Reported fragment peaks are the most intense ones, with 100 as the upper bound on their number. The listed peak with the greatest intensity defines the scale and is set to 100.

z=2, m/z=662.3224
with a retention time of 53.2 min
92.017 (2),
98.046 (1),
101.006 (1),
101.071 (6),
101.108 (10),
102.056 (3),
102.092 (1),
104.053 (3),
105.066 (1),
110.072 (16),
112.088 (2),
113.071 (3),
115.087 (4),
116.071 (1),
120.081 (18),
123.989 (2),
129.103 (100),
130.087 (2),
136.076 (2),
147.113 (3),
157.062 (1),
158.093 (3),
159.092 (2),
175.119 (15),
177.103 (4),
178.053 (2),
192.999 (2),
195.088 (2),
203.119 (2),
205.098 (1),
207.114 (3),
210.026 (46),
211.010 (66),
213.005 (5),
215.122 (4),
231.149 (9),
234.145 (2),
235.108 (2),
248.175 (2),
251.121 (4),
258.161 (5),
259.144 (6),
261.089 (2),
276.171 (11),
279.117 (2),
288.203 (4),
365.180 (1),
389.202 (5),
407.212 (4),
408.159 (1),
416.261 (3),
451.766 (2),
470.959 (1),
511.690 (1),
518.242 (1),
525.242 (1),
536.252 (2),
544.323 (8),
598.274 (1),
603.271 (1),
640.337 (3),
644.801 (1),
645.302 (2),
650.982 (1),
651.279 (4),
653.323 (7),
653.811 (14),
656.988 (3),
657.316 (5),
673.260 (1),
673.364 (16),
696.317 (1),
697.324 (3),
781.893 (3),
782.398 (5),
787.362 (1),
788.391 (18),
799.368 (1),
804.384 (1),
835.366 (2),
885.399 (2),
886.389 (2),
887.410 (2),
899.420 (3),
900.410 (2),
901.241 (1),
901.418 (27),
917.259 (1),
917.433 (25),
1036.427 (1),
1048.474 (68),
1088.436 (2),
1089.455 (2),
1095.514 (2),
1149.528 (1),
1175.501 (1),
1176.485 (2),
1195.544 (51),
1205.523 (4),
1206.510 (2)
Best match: KFMEDEQQLR
Confidence in the match: 0.99
Modifications: none
Intensity explained: 46%
Backbone bonds with an ion: 9 of 9
Organism: Homo sapiens
Precursor neutral mass: 1322.630 Da
Residues the ladder does not order: none
Peak annotations: 175.119 -> y1; 288.203 -> y2; 416.261 -> y3; 544.323 -> y4; 673.364 -> y5; 788.391 -> y6; 917.433 -> y7; 1048.474 -> y8; 1195.544 -> y9; 598.274 -> y9^2+; 276.171 -> b2; 407.212 -> b3; 536.252 -> b4; 651.279 -> b5; 1149.528 -> b9; 158.093 -> y1-NH3; 899.420 -> y7-H2O; 900.410 -> y7-NH3; 258.161 -> b2-H2O; 259.144 -> b2-NH3; 389.202 -> b3-H2O; 518.242 -> b4-H2O; 101.108 -> a1; 248.175 -> a2; 653.323 -> parent-H2O^2+; 653.811 -> parent-NH3^2+; 251.121 -> FM-CO internal; 261.089 -> ME internal; 279.117 -> FM internal; 408.159 -> FME internal; 101.071 -> immonium Q; 102.056 -> immonium E; 104.053 -> immonium M; 112.088 -> immonium R-NH3; 120.081 -> immonium F

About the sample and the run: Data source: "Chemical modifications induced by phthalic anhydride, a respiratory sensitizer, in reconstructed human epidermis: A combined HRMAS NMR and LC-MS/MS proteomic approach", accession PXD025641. The sample originates from Homo sapiens. Conditions of this sample: material: reconstructed human epidermis. The peptides come from proteins digested with trypsin. What were the spectra measured on? Q Exactive HF.